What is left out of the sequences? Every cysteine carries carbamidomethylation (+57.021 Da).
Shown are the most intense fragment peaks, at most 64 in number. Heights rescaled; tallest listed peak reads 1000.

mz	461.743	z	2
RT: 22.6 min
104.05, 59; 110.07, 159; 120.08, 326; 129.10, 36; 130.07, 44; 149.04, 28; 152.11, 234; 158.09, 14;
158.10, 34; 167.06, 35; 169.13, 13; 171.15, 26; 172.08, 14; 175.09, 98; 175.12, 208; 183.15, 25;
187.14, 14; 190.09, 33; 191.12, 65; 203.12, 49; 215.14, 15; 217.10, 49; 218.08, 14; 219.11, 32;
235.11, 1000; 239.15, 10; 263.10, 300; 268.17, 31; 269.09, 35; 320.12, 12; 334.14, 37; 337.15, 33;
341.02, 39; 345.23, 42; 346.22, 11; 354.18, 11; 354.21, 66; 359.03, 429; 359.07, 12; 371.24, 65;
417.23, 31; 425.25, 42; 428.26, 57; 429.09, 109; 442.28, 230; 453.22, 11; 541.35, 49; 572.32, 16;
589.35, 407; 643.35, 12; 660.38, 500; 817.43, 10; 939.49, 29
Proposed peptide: DFAFAK(+68.03)R
Confidence in the match: secure, 99%
Elemental formula: C44H63N11O11 | Bonds covered: 5 of 6 | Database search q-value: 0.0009 | Measured neutral mass: 921.471 Da | Residues the ladder does not order: D1-F2
Peak assignments: 120.08 [Imm-F] | 158.09 [y1-NH3] | 175.12 [y1] | 191.12 [internal FA-CO] | 219.11 [internal FA] | 235.11 [a2] | 263.10 [b2] | 268.17 [internal AK(+68.03)] | 334.14 [b3] | 354.21 [y2-NH3] | 371.24 [y2] | 425.25 [y3-NH3] | 442.28 [y3] | 572.32 [y4-NH3] | 589.35 [y4] | 643.35 [y5-NH3] | 660.38 [y5]

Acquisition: Taxonomy: Escherichia coli. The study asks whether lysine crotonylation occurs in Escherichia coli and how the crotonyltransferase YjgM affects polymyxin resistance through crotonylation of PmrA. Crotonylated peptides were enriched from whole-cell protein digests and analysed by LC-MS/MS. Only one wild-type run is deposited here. Proteins were subjected to digestion with trypsin. Mass spectrometer Q Exactive, fragmentation HCD.